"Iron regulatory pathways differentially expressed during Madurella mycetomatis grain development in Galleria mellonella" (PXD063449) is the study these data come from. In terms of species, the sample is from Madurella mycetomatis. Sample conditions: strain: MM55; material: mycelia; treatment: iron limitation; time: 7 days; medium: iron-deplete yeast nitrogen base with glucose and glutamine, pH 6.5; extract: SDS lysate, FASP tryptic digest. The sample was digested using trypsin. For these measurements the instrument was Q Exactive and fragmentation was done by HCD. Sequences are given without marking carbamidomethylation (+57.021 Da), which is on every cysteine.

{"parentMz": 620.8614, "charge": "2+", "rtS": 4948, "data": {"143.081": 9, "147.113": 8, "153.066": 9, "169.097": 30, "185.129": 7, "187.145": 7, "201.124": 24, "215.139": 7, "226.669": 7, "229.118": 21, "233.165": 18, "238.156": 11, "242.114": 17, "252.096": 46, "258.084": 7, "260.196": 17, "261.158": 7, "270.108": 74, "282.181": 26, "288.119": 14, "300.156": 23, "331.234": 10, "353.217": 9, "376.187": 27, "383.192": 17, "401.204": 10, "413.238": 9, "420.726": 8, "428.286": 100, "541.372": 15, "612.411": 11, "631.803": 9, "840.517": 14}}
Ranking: {"[Acetyl]-GSTIDIALPALK": "confident, 99%"}
Modified residues: acetylation on the N-terminus
Molecular formula: C56H97N13O18
Theoretical neutral mass: 1239.7075 Da
Mass error: +0.6 ppm
Backbone bonds with an ion: 8 of 11
Source protein: Pdp3-interacting factor 1 (MMYC01_201621, A0A175WBZ9)
Residues: 2-13
Explained peaks: 147.113 y1 +K, 260.196 y2 +L, 331.234 y3 +A, 428.286 y4 +P, 541.372 y5 +L, 612.411 y6 +A, 840.517 y8 +DI, 288.119 b3 +[Acetyl]-GST, 401.204 b4 +I, 270.108 b3-H2O, 383.192 b4-H2O, 169.097 internal-PA, 185.129 internal-IA, 187.145 internal-TI-CO, 201.124 internal-ID-CO, 215.139 internal-TI, 229.118 internal-ID, 282.181 internal-ALP, 300.156 internal-DIA, 353.217 internal-ALPA, 413.238 internal-IDIA